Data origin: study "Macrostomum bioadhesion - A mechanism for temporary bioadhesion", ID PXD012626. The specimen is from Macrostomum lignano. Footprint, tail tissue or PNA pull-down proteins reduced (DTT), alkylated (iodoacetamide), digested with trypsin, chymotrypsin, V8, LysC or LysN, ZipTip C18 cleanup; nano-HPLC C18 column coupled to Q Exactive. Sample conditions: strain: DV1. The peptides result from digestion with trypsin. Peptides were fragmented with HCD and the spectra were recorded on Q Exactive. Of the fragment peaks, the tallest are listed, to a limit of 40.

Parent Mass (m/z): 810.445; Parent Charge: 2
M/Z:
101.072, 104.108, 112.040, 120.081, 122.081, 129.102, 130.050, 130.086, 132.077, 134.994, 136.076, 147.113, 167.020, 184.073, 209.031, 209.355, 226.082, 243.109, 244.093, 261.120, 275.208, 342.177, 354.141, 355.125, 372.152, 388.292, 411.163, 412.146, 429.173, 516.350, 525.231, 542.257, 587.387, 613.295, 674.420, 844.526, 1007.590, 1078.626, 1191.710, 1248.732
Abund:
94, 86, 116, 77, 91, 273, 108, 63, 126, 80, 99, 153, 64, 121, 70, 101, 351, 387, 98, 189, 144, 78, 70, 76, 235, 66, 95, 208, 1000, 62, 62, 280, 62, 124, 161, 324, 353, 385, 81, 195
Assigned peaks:
mz,ion
101.072,imm. Q
129.102,y1-H2O
130.050,b1
130.086,y1-NH3
136.076,imm. Y
147.113,y1
226.082,b2-H2O
243.109,int(NQ)
244.093,b2
275.208,y2
354.141,b3-H2O
355.125,b3-NH3
372.152,b3
388.292,y3
411.163,b4-H2O
412.146,b4-NH3
429.173,b4
516.350,y4
525.231,b5-NH3
542.257,b5
587.387,y5
613.295,b6
674.420,y6
844.526,y8
1007.590,y9
1078.626,y10
1191.710,y11
1248.732,y12
Best candidate: [+42.0106]-SNQGLAYGLSAQIKK 99%
Mods: acetylation on the N-terminus
Elemental formula: C71H118N20O23
Monoisotopic mass: 1618.8679 Da
Cleavages seen: 13 of 14
Neutral mass: 1618.875 Da
Residues whose order the peaks leave open: G8-L9